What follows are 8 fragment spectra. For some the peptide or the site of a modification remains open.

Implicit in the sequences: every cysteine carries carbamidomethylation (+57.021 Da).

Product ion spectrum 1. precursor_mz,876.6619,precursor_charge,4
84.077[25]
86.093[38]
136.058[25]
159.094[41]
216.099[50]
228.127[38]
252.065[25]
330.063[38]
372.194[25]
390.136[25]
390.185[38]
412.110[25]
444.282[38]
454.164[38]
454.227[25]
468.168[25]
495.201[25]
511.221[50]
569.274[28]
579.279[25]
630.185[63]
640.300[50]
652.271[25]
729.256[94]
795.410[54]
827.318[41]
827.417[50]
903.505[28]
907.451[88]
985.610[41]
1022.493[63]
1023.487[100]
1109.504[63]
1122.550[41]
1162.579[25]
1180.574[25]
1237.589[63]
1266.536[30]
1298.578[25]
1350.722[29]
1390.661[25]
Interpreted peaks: 159.094 (imm W), 216.099 (b2), 454.227 (y9++), 640.300 (y6), 907.451 (y9), 1022.493 (y10), 1109.504 (y11), 1237.589 (y13)
ID: SQGNM[Oxidation]AVTYKPLSDSDWQELGASDPGLASGDYK
Probability: 60%
Other possibilities: none found

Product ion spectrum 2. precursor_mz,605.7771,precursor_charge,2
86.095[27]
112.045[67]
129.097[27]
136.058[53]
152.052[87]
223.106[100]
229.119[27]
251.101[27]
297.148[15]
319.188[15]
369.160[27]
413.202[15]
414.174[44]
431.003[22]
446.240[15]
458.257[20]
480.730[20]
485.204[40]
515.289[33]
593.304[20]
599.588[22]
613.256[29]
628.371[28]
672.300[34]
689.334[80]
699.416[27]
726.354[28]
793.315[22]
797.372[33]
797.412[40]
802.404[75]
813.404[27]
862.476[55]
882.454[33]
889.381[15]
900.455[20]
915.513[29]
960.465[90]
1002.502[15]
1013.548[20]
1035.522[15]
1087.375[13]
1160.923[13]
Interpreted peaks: 86.095 (imm L/I), 223.106 (a2), 251.101 (b2), 480.730 (y8++), 485.204 (b4), 515.289 (y5-H3PO4), 613.256 (y5), 628.371 (y6-H3PO4), 699.416 (y7-H3PO4), 726.354 (y6), 797.372 (y7), 862.476 (y8-H3PO4)
ID: SYYALAES[Phospho]VK
Probability: 90%
Other possibilities: none found
Mass error: +6.4 ppm
Matched intensity: 31%
From protein: Tryptophanase (tnaA, Q8XB34)

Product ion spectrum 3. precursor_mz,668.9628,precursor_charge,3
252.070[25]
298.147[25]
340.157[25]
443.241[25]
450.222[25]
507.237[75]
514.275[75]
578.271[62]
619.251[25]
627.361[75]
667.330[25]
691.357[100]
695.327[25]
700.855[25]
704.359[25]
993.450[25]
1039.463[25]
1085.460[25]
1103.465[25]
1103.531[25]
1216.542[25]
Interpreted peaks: 450.222 (y4), 507.237 (y5), 514.275 (y6-CH4SO), 578.271 (y6), 627.361 (y7-CH4SO), 691.357 (y7), 1103.465 (b11-H3PO4), 1216.542 (b12-H3PO4)
ID: VFM[Oxidation]QPASEGT[Phospho]GIIAGGAM[Oxidation]R
Probability: 55%
Other possibilities: VFM[Oxidation]QPAS[Phospho]EGTGIIAGGAM[Oxidation]R (35%)
The fragments leave the site open.
From protein: Small ribosomal subunit protein uS5 (rpsE, P0A7W3)

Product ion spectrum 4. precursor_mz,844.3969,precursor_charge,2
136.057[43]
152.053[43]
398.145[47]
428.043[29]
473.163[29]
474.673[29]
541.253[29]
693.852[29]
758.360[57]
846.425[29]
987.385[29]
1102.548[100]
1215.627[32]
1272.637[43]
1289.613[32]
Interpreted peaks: 398.145 (b3-H2O), 693.852 (y13++), 758.360 (y6), 1102.548 (y10), 1215.627 (y11), 1272.637 (y12), 1289.613 (b12)
ID: DWNGLGTSVMEVSHR
Probability: 90%
Other possibilities: none found
Mass error: +0.5 ppm
Matched intensity: 57%
From protein: Phosphoserine aminotransferase (serC, Q8XEA7)

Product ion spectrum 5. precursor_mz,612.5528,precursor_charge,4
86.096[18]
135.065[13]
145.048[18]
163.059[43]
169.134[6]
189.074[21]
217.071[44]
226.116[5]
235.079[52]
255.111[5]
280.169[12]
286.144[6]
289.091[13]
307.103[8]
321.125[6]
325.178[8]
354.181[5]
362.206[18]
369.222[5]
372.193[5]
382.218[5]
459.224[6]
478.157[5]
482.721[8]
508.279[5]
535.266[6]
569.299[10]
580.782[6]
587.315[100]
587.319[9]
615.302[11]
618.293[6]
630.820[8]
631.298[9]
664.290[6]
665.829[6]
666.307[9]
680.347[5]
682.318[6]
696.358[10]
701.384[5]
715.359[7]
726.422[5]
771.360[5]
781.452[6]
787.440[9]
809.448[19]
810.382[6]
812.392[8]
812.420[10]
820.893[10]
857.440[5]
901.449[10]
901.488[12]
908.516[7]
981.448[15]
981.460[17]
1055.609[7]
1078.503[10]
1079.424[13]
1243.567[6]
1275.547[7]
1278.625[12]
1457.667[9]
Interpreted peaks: 86.096 (imm L/I), 354.181 (int. PQAG), 362.206 (y4), 535.266 (b5-H3PO4), 569.299 (y6-H2O), 587.315 (y6), 682.318 (b6-H3PO4), 787.440 (y8), 810.382 (b7-H3PO4), 901.488 (y9), 981.448 (b9-H3PO4), 1078.503 (b10-H3PO4), 1079.424 (b9), 1275.547 (b11), 1278.625 (b12-H3PO4), 1457.667 (b13-H2O)
ID: S[Phospho]QTVHFQGNPVTVANSIPQAGSK
Probability: 85%
Other possibilities: SQT[Phospho]VHFQGNPVTVANSIPQAGSK (5%)
The fragments leave the site open.
Mass error: +7.3 ppm
Matched intensity: 33%
From protein: Thiol peroxidase (tpx, P0A864)

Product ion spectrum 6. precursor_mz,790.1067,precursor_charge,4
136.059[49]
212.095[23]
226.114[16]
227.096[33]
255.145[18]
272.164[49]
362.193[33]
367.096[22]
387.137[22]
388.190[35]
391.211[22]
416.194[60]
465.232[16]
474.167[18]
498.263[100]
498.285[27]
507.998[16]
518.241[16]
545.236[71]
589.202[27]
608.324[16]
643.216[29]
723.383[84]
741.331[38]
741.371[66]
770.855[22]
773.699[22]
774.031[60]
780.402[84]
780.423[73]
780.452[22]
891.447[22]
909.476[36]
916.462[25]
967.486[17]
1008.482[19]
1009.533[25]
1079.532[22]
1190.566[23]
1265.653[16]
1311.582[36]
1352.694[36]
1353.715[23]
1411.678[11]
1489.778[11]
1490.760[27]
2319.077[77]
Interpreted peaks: 255.145 (y2-NH3), 362.193 (y6++), 367.096 (b4), 387.137 (int. PEC), 416.194 (b5-H3PO4), 474.167 (int. PECS), 498.263 (y4), 545.236 (b6-H3PO4), 608.324 (y5-H2O), 643.216 (b6), 723.383 (y6), 741.331 (y20+++), 741.371 (b8-H3PO4), 773.699 (y21+++), 780.402 (y7), 891.447 (y8-H2O), 1079.532 (y10), 2319.077 (y21)
ID: S[Phospho]AAGFEPVPECSDGAIHSWAVEGPQPEPR
Probability: 90%
Other possibilities: none found
Mass error: +10.4 ppm
Matched intensity: 50%
From protein: Desmoglein-1 (DSG1, Q02413)

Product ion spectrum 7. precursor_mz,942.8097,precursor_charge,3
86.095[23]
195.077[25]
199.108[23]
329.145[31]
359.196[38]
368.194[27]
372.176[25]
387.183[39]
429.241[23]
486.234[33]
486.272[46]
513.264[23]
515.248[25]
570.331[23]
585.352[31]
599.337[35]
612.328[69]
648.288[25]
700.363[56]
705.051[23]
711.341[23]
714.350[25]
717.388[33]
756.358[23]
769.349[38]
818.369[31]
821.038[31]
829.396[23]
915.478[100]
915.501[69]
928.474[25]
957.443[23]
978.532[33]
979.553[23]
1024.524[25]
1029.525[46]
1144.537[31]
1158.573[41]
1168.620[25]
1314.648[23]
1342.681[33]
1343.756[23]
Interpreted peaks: 86.095 (imm L/I), 329.145 (int. QAE), 359.196 (y6++), 387.183 (b4), 599.337 (b6), 700.363 (y6-NH3), 717.388 (y6), 915.478 (y8), 1029.525 (y9), 1158.573 (y10), 1314.648 (b13), 1342.681 (y12)
ID: GTDIVLGGSWQAEVAALENPTAEQIEK
Probability: 90%
Other possibilities: none found
Mass error: -0.4 ppm
Matched intensity: 36%
From protein: Protein translocase subunit SecA (secA, Q8X996)

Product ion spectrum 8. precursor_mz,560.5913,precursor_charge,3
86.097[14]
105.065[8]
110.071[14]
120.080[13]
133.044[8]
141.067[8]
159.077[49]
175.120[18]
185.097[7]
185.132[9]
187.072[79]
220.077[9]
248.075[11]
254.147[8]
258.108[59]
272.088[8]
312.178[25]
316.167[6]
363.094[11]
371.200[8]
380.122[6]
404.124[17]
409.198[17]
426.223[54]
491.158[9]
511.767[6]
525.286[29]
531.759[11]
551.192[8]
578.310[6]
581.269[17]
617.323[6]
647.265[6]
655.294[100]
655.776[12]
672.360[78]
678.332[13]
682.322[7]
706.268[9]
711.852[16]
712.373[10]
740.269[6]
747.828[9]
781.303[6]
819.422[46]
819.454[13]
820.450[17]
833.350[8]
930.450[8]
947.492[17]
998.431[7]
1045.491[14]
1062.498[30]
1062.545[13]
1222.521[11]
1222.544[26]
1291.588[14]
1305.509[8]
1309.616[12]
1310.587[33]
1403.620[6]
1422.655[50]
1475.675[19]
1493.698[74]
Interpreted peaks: 86.097 (imm L/I), 110.071 (imm H), 120.080 (imm F), 133.044 (imm C(cam)), 159.077 (a2), 175.120 (y1), 187.072 (b2), 258.108 (b3), 312.178 (y2), 371.200 (b4), 404.124 (int. CDQ), 409.198 (y3-NH3), 426.223 (y3), 491.158 (int. SCDQ), 525.286 (y4), 531.759 (y8++), 551.192 (int. CDQF), 655.294 (y10++), 672.360 (y5), 819.422 (y6), 930.450 (y7-NH3), 947.492 (y7), 1045.491 (y8-NH3), 1062.498 (y8), 1222.544 (y9), 1291.588 (y10-H2O), 1422.655 (y11), 1475.675 (y12-H2O), 1493.698 (y12)
ID: DAALSCDQFFVNHR
Probability: 99%
Other possibilities: none found
Mass error: -0.1 ppm
Matched intensity: 72%
From protein: Small ribosomal subunit protein uS2 (rpsB, P0A7V2)

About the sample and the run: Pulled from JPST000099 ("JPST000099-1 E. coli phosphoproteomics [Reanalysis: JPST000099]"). Sample organism: Escherichia coli. Digestion: trypsin. Spectrometer: TripleTOF 5600.